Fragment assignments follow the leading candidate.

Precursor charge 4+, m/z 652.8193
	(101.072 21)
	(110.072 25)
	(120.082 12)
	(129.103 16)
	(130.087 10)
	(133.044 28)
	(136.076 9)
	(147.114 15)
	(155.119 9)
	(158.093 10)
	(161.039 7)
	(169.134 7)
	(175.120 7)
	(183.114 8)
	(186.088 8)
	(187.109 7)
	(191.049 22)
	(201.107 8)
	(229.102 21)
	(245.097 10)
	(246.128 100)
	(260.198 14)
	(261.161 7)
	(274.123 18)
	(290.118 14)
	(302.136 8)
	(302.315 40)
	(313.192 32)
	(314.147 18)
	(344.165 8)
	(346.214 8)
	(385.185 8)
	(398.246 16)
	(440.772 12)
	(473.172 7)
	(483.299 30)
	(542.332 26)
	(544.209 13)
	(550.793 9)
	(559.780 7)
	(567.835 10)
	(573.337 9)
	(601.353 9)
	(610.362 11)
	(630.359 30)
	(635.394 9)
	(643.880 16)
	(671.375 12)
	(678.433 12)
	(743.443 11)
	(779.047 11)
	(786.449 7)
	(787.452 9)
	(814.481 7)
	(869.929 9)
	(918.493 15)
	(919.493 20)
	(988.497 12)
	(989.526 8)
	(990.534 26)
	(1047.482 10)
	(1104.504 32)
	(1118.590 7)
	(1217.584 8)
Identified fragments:
101.072,imm. Q
110.072,imm. H
120.082,imm. F
129.103,y1-H2O+
130.087,y1-NH3+
133.044,a1+
147.114,y1+
246.128,a2+
260.198,y2+
274.123,b2+
542.332,y5+
671.375,y6+
779.047,y20+++
1047.482,y9+
1104.504,y10+
1217.584,y11+
Interpretation: C[Carbamidomethyl]LNNQQLHFVHIGSC[Carbamidomethyl]EEGPQLK
Probability: 0.90
Modified residues: carbamidomethylation on C1 and carbamidomethylation on C15; Chemical formula: C111H174N34O35S2; Calculated mass: 2607.2322 Da; Precursor mass error: +6.1 ppm; Share of listed intensity explained: 37%; Bonds covered: 8 of 21; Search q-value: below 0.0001; Organism: Bos taurus; Precursor neutral mass: 2607.248 Da; Order not fixed by the main ion series: C1-L2, N3-H11, S14-E16, G18-Q20

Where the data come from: Species: Bos taurus. Enzymatic digestion was performed using trypsin. MS/MS acquired on Q Exactive.